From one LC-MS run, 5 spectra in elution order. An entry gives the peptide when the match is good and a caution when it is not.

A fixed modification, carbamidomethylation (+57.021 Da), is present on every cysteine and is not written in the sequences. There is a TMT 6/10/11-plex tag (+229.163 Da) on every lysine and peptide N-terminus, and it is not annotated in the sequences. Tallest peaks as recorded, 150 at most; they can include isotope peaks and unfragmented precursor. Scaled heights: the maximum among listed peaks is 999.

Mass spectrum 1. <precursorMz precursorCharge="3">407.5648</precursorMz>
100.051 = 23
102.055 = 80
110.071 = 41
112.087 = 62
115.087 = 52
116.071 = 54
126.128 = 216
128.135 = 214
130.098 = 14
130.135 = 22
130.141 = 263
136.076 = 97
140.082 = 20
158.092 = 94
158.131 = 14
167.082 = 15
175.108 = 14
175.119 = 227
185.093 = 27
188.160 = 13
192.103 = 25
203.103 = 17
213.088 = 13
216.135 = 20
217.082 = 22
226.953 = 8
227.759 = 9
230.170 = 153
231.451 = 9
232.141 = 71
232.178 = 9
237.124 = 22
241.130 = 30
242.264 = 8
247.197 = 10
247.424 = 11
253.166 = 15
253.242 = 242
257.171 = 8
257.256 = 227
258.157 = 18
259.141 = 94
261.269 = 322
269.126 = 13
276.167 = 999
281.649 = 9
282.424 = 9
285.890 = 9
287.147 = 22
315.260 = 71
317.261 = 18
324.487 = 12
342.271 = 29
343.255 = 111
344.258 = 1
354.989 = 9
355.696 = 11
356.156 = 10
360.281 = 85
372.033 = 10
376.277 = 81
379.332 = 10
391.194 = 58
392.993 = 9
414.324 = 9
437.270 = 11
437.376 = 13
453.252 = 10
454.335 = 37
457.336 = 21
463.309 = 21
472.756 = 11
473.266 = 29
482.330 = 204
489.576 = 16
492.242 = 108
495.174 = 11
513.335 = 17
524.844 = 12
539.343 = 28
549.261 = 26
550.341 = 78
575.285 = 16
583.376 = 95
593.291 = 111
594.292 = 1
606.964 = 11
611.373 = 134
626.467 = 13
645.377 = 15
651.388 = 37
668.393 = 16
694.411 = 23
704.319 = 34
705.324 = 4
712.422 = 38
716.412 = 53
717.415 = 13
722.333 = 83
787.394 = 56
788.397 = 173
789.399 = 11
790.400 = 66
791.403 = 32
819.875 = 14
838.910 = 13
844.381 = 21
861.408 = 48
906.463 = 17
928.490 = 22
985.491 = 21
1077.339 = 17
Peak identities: y1 +R at 175.119; y2 +T at 276.167; y3 +D at 391.194; y4 +T at 492.242; y5 +T at 593.291; y6 +E at 722.333; b1 +I at 343.255; b6(2+) at 473.266; y1-NH3 at 158.092; y2-H2O at 258.157; y2-NH3 at 259.141; y5-H2O at 575.285; y6-H2O at 704.319; y7-NH3 at 861.408; b2-NH3 at 482.330; b3-NH3 at 611.373; b4-NH3 at 712.422; b6-NH3 at 928.490; a1 at 315.260; internal TT-CO at 175.108; internal TT-H2O at 185.093; internal TT at 203.103; internal TD at 217.082; imm(E) at 102.055; imm(R-NH3) at 112.087; intact tag at 230.170; tag reporter at 126.128; tag reporter at 128.135; tag reporter at 130.135; tag reporter at 130.141; b1 isotope at 344.258; y5 isotope at 594.292; y6-H2O isotope at 705.324
Candidates:
- IRETTDTR	near certain, 99%
Mods: only the fixed ones | Taxon: Mytilus galloprovincialis | Measured neutral mass: 1219.673 Da

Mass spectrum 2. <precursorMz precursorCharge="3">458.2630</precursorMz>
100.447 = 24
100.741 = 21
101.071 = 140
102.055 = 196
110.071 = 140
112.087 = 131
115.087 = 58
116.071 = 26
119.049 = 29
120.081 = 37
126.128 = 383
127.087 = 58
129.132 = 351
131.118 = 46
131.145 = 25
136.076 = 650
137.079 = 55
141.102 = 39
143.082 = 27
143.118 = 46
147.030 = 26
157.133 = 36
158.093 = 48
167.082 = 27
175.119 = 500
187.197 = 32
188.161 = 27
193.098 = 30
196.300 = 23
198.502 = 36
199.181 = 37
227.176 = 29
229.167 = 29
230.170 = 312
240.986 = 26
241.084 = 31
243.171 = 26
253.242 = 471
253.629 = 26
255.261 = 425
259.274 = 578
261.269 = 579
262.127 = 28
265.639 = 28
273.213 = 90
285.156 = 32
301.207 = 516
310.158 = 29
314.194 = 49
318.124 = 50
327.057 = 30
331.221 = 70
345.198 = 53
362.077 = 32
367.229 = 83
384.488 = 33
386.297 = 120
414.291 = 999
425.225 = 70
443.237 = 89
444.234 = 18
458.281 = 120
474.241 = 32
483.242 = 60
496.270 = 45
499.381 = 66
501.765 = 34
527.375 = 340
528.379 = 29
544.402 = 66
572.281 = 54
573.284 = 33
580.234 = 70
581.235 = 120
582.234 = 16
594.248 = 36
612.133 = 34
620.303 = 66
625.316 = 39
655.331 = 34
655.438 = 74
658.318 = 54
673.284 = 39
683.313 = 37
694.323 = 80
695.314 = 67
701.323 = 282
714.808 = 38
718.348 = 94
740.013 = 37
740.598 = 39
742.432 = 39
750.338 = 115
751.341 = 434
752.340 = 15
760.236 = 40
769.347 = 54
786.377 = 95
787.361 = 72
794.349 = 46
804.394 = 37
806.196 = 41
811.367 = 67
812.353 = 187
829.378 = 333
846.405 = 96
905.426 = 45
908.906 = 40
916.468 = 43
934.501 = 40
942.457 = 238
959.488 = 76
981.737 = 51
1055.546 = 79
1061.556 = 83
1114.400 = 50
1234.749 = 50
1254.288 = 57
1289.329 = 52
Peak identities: y1 +R at 175.119; y2 +R at 331.221; y5 +EEE at 718.348; y6 +Q at 846.405; y7 +L at 959.488; b1 +A at 301.207; b2 +L at 414.291; b3 +L at 527.375; b4 +Q at 655.438; y1-NH3 at 158.093; y2-NH3 at 314.194; y3-NH3 at 443.237; y4-NH3 at 572.281; y5-NH3 at 701.323; y6-NH3 at 829.378; y7-NH3 at 942.457; y8-NH3 at 1055.546; a1 at 273.213; a2 at 386.297; a3 at 499.381; imm(Q) at 101.071; imm(E) at 102.055; imm(R-NH3) at 112.087; intact tag at 230.170; tag reporter at 126.128; tag reporter at 129.132; tag reporter at 131.145; b3 isotope at 528.379; y4-NH3 isotope at 573.284
Candidates:
- ALLQEEERR	very likely, 95%
Mods: only the fixed ones | Taxon: Mytilus galloprovincialis | Measured neutral mass: 1371.767 Da

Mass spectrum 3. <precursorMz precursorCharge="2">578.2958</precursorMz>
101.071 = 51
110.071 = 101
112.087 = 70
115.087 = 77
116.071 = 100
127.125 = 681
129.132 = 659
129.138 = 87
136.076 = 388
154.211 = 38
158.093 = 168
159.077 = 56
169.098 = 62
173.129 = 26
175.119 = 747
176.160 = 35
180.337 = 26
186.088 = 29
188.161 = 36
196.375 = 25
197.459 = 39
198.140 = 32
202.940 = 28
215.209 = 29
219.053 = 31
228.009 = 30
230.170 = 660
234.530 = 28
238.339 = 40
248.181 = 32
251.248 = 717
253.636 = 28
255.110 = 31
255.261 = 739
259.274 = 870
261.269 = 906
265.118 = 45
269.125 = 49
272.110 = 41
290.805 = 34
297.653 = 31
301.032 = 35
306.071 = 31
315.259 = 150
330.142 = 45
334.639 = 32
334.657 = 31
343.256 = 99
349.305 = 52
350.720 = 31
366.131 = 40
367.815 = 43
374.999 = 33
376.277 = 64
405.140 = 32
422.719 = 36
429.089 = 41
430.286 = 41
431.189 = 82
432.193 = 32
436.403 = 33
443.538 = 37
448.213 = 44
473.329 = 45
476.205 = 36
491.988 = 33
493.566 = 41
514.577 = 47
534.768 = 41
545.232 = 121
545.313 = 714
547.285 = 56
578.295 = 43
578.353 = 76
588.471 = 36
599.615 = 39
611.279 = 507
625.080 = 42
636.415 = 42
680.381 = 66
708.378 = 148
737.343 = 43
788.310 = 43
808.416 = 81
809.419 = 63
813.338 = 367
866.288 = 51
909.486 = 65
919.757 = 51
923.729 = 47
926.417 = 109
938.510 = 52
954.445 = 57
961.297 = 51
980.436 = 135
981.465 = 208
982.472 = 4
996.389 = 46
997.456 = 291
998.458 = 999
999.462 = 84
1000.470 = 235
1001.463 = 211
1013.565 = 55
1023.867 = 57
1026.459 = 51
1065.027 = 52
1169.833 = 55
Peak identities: y1 +R at 175.119; y4 +TGD at 448.213; y5 +Y at 611.279; y7 +SD at 813.338; b1 +L at 343.256; b2 +S at 430.286; b3 +D at 545.313; b4 +Y at 708.378; b7 +TGD at 981.465; y1-NH3 at 158.093; y3-NH3 at 330.142; y4-NH3 at 431.189; a1 at 315.259; a4 at 680.381; precursor(2+) at 578.295; internal SDY at 366.131; imm(R-NH3) at 112.087; imm(Y) at 136.076; intact tag at 230.170; tag reporter at 127.125; tag reporter at 129.132; tag reporter at 129.138; y4-NH3 isotope at 432.193; b7 isotope at 982.472
Candidates:
- LSDYTGDR	toss-up, 40%
Measured neutral mass: 1154.577 Da

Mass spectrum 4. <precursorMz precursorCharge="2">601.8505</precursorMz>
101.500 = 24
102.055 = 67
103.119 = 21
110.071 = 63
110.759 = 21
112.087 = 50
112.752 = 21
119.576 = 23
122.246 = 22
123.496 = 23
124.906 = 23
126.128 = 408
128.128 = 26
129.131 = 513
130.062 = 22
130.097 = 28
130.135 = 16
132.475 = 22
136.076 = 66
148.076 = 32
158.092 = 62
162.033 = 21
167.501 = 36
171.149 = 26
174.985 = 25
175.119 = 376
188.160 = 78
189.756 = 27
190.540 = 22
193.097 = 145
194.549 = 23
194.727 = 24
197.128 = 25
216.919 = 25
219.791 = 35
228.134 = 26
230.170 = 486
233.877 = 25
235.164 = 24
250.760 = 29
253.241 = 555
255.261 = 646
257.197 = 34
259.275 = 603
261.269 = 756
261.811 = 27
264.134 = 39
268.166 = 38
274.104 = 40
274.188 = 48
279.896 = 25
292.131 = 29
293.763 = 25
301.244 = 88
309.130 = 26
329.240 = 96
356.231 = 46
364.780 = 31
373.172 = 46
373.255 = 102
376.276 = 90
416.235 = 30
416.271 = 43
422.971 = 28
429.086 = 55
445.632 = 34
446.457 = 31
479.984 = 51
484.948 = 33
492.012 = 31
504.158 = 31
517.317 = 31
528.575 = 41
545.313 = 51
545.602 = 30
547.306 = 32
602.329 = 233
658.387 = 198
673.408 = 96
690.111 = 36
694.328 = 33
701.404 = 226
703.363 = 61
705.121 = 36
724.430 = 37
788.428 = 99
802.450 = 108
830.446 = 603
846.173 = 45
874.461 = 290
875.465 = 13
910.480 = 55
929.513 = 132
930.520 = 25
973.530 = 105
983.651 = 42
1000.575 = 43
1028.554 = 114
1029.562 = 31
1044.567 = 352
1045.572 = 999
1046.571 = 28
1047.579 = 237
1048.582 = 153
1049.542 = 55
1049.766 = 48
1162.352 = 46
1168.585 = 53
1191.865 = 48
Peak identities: y1 +R at 175.119; y2 +V at 274.188; y3 +V at 373.255; y6 +GVE at 658.387; y8 +SE at 874.461; b1 +V at 329.240; b2 +S at 416.271; b3 +E at 545.313; b5 +GV at 701.404; b6 +E at 830.446; b7 +V at 929.513; y1-NH3 at 158.092; y3-NH3 at 356.231; a1 at 301.244; a3 at 517.317; a5 at 673.408; a6 at 802.450; internal SEG at 274.104; internal SEGV at 373.172; imm(E) at 102.055; imm(R-NH3) at 112.087; intact tag at 230.170; tag reporter at 126.128; tag reporter at 128.128; tag reporter at 129.131; tag reporter at 130.135; y8 isotope at 875.465; b7 isotope at 930.520
Candidates:
- VSEGVEVVR	very likely, 90%
Mods: only the fixed ones | Taxon: Mytilus galloprovincialis | Measured neutral mass: 1201.686 Da

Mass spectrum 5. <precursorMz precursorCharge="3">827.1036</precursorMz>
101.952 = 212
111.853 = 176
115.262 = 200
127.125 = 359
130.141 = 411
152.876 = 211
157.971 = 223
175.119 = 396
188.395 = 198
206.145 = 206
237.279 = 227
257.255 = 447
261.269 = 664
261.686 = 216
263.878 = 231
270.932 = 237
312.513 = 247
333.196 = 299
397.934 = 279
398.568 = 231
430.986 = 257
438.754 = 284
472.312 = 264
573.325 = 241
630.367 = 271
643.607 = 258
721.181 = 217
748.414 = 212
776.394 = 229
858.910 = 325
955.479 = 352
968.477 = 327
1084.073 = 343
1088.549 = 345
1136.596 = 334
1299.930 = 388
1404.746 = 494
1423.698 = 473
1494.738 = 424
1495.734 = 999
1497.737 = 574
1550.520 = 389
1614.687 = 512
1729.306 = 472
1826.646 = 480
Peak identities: no assignments
Candidates: not identified
Measured neutral mass: 2478.289 Da

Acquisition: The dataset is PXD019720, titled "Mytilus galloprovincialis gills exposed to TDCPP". Sample: Mytilus galloprovincialis. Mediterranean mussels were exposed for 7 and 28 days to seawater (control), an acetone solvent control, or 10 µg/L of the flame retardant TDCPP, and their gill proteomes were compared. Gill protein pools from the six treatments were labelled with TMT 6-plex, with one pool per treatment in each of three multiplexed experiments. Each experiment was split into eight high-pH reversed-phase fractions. Experimental condition: run type: fraction series; material: gills; mixed conditions: control, solvent control (acetone) and TDCPP 10 µg/L at 7 and 28 days; extract: high pH reversed-phase peptide fraction; fraction: fraction 2. Digested with trypsin. The instrument used was LTQ Orbitrap Elite.